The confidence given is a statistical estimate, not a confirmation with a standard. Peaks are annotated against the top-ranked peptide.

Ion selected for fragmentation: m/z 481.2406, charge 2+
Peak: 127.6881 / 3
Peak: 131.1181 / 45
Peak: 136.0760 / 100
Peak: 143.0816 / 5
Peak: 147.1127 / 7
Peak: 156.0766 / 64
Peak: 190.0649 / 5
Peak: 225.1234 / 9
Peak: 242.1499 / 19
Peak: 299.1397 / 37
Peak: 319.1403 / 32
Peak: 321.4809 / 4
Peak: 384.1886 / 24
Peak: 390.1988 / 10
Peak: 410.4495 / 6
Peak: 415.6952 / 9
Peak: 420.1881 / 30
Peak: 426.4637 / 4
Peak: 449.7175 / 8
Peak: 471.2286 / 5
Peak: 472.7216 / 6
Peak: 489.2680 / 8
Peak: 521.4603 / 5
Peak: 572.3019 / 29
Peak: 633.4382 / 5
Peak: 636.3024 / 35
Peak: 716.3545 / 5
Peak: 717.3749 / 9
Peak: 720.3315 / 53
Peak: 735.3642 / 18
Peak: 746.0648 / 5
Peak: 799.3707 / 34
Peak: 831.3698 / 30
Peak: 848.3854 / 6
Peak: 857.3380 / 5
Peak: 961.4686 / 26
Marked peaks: 156.08 -> y1, 319.14 -> y2, 420.19 -> y3, 720.33 -> y6, 848.39 -> y7, 242.15 -> b2, 831.37 -> y7-17, 415.70 -> y7-18^2, 225.12 -> b2-17, 961.47 -> prec, 136.08 -> imm Y
Candidate peptides:
1. LQSNVTYH - 99%
Modified residues: none
Molecular formula: C42H64N12O14
Theoretical neutral mass: 960.4665 Da
Intensity explained: 54%
Backbone bonds with an ion: 5 of 7
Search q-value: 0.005
Source protein: LIM and SH3 domain protein Lasp (LOC113500321, A0A7E5W8R7)
Observed mass: 960.467 Da
Termini: one end was not made by the enzyme

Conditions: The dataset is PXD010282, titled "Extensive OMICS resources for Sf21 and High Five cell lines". The study covers Spodoptera frugiperda and Trichoplusia ni. Conditions of this sample: strain: High Five; material: cells; extract: tryptic peptides, high pH reversed-phase prefractionated; method: MaxQuant Andromeda peak list, HCD FTMS. The digesting enzyme was trypsin. Where isotope peaks gave a fragment's charge, it was converted to its singly charged m/z.